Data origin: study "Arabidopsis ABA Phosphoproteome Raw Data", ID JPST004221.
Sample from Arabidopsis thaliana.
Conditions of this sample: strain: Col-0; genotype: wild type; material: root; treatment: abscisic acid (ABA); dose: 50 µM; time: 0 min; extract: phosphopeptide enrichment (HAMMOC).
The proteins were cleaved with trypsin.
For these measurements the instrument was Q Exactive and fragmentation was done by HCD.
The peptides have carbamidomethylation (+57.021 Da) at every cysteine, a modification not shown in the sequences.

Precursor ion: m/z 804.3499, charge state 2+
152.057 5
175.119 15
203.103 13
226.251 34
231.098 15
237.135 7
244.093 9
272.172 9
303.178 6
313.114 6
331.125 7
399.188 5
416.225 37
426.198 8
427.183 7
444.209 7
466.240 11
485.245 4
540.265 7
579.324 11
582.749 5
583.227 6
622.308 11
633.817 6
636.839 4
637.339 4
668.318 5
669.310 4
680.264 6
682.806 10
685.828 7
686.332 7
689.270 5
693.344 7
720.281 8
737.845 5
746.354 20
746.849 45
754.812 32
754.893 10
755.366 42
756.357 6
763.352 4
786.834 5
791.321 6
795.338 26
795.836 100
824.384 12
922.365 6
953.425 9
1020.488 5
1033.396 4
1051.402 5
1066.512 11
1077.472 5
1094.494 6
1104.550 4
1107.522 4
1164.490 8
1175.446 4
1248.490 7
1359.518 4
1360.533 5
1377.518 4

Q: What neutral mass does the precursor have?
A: First m/z − 1.00728, then × 2: 1606.685 Da.

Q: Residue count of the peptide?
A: It contains 14 residues.

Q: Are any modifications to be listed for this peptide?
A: Yes. On the peptide: phosphorylation on S10.

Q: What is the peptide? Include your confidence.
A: QDSILEMAHS[Phospho]PGSR
Assignment confidence: confident

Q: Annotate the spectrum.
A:
795.836: precursor-NH3 2+
755.366: precursor-H3PO4 2+
416.225: y4
795.338: precursor-H2O 2+
175.119: y1
824.384: y8-H3PO4
1066.512: y10-H3PO4
622.308: y6-H3PO4
682.806: y12 2+
953.425: y9-H3PO4
244.093: b2
720.281: y6
426.198: b4-H2O
1164.490: y10
331.125: b3
444.209: b4
686.332: b6
427.183: b4-NH3
693.344: y7-H3PO4
540.265: b5-NH3
633.817: y12-H3PO4 2+
1094.494: b10-H3PO4
313.114: b3-H2O
583.227: y5
922.365: y8
791.321: y7
582.749: y10 2+
1051.402: y9
669.310: b6-NH3
1033.396: y9-H2O
485.245: y5-H3PO4
1175.446: b10-NH3

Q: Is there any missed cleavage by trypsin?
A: Count: 0.

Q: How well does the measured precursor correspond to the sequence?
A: Computed m/z 804.3478, giving +2.6 ppm error.

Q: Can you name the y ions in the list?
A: y1, y4, y5, y6, y7, y8, y9, y10 and y12.

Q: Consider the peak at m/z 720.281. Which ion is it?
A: It is y6 at m/z 720.281: the last 6 residues (HSPGSR), charge 1+.